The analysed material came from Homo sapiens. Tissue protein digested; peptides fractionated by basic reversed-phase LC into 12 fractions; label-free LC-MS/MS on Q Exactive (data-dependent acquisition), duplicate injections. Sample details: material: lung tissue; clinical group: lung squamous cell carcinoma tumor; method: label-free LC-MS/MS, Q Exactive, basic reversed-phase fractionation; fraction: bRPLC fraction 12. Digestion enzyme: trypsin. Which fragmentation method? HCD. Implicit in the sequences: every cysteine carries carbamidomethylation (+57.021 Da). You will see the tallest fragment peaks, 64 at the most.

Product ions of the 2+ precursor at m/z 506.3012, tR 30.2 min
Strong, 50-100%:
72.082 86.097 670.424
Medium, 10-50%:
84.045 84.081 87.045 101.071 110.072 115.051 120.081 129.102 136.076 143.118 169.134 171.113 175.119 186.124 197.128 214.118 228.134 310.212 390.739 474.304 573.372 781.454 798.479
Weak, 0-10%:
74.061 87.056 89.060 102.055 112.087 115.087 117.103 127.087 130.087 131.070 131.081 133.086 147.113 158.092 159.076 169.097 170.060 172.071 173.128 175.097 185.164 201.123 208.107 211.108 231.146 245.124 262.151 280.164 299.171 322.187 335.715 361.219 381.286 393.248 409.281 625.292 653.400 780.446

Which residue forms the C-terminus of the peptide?
Arginine [R].

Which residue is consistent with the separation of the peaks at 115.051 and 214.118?
The step is 99.067; valine (V) has residue mass 99.068 and matches it.

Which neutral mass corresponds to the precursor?
The calculation (m/z − 1.00728) × 2 returns 1010.588 Da.

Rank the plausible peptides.
(+43.01)-AVQPVLVSR (0.99)

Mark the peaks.
72.082 imm(V); 84.045 imm(Q-NH3); 86.097 imm(L/I); 87.056 a1; 101.071 imm(Q); 112.087 imm(R-NH3); 115.051 b1; 158.092 y1-NH3; 169.134 internal-PV-CO; 175.119 y1; 186.124 a2; 197.128 internal-PV; 214.118 b2; 228.134 internal-VQ; 245.124 y2-NH3; 262.151 y2; 310.212 internal-PVL; 335.715 y6^2+; 361.219 y3; 390.739 y7-H2O^2+; 409.281 internal-PVLV; 474.304 y4; 573.372 y5; 653.400 y6-NH3; 670.424 y6; 781.454 y7-NH3; 798.479 y7

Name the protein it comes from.
Lysophosphatidylcholine acyltransferase 2 (LPCAT2, Q7L5N7), residues 181 to 189.

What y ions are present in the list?
y1, y2, y3, y4, y5, y6 and y7.

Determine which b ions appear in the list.
b1 and b2.

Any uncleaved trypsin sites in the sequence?
None were missed.